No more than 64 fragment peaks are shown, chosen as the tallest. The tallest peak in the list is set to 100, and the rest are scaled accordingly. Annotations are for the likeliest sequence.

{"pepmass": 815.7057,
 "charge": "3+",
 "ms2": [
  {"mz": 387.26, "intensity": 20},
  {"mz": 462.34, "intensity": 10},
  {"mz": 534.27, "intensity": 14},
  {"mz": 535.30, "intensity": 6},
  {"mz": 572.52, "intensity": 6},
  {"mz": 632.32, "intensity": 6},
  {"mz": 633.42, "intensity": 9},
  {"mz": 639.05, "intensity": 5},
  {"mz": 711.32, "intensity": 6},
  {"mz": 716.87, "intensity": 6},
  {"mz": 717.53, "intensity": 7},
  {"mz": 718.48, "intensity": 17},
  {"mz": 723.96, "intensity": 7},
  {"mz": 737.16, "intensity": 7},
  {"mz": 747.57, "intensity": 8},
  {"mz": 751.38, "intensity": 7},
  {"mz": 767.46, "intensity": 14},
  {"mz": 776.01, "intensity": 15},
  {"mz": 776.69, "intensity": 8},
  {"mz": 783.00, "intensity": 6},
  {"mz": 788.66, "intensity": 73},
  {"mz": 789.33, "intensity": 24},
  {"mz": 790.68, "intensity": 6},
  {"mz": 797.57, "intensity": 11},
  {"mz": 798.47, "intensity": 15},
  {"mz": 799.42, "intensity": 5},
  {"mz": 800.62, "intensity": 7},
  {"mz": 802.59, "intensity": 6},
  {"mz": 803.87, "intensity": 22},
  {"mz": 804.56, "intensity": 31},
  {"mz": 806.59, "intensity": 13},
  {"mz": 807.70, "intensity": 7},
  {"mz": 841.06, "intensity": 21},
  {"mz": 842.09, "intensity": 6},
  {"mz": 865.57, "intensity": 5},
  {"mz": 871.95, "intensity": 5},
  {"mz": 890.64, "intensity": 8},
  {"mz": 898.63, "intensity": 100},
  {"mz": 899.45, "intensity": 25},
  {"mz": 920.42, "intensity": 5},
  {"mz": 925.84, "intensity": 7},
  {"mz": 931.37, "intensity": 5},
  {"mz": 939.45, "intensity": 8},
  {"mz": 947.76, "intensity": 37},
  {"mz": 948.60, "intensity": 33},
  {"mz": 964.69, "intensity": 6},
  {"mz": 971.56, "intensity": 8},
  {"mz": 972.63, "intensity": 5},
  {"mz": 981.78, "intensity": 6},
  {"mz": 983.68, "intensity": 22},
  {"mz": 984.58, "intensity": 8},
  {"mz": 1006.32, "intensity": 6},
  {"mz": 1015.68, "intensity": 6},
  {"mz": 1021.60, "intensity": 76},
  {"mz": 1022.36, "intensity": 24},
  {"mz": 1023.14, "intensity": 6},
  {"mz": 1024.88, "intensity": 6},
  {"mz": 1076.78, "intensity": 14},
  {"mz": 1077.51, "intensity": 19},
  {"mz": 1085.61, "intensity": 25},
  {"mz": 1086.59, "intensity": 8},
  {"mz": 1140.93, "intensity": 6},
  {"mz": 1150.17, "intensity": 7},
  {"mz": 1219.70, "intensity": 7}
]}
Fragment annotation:
387.26  b(3)-NH3
462.34  y(3)
534.27  b(4)-NH3
535.30  b(4)-NH3 13C
639.05  y(10)²⁺
716.87  y(12)²⁺
747.57  b(13)-H2O²⁺
767.46  y(13)²⁺
789.33  y(6)-NH3
841.06  y(14)²⁺
898.63  y(15)²⁺
947.76  y(16)²⁺
983.68  b(17)-H2O²⁺
1021.60  y(17)²⁺
1085.61  y(18)²⁺ or b(18)²⁺
Interpretation: QFQFVDM(+15.99)TGVDQVKNDDWEK
ID confidence: 99%
Formula: C107H157N27O37S
Theoretical neutral mass: 2444.0954 Da
Precursor error: -0.1 ppm
Backbone bonds with an ion: 8 of 19
Neutral mass: 2444.095 Da
Residues whose order the peaks leave open: Q1-Q3, G9-V10, D11-D17, W18-K20

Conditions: The study covers Bathymodiolus thermophilus and Bathymodiolus azoricus. Sample details: material: gill tissue. Enzyme used for proteolysis: trypsin. Fragments were measured at unit resolution, so match them within 0.5 m/z.